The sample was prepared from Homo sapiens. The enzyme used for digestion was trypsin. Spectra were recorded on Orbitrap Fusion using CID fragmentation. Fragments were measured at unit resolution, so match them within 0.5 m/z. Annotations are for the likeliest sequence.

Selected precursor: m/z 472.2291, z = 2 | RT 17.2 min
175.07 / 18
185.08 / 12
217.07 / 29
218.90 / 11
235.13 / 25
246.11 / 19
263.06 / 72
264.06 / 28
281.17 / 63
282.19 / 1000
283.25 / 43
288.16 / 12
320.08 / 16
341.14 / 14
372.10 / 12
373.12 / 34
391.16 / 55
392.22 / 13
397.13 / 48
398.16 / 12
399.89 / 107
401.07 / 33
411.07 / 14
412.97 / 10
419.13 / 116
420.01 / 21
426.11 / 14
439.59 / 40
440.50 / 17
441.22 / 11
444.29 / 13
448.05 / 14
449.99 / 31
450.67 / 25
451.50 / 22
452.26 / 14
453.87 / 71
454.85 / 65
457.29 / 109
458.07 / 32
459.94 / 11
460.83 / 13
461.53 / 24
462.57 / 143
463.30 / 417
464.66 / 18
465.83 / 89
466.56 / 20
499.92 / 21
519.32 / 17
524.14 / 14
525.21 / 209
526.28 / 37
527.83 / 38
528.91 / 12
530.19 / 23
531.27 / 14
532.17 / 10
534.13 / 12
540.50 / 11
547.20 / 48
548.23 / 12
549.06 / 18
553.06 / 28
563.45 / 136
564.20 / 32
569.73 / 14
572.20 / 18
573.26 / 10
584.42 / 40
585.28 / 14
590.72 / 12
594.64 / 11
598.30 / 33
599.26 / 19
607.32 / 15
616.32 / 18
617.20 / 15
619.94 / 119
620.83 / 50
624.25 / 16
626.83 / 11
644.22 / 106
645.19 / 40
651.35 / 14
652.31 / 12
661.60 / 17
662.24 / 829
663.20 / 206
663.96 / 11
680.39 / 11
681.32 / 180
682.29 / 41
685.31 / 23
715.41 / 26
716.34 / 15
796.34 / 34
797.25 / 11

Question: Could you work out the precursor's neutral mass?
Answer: (m/z − 1.00728) × 2 = 942.444 Da.

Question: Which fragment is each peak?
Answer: 235.13 -> a(2) | 263.06 -> b(2) | 282.19 -> y(2) | 391.16 -> a(4) | 397.13 -> y(3) | 398.16 -> y(3) M+1 | 419.13 -> b(4) | 420.01 -> b(4) M+1 | 463.30 -> parent-H2O++ | 525.21 -> y(4) | 526.28 -> y(4) M+1 | 530.19 -> b(5)-NH3 | 547.20 -> b(5) | 548.23 -> b(5) M+1 | 644.22 -> b(6)-H2O | 662.24 -> b(6) | 663.20 -> b(6) M+1 | 681.32 -> y(6) | 682.29 -> y(6) M+1 | 796.34 -> y(7) | 797.25 -> y(7) M+1

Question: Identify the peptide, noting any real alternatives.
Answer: FDGVQDPR(+10.01), 99%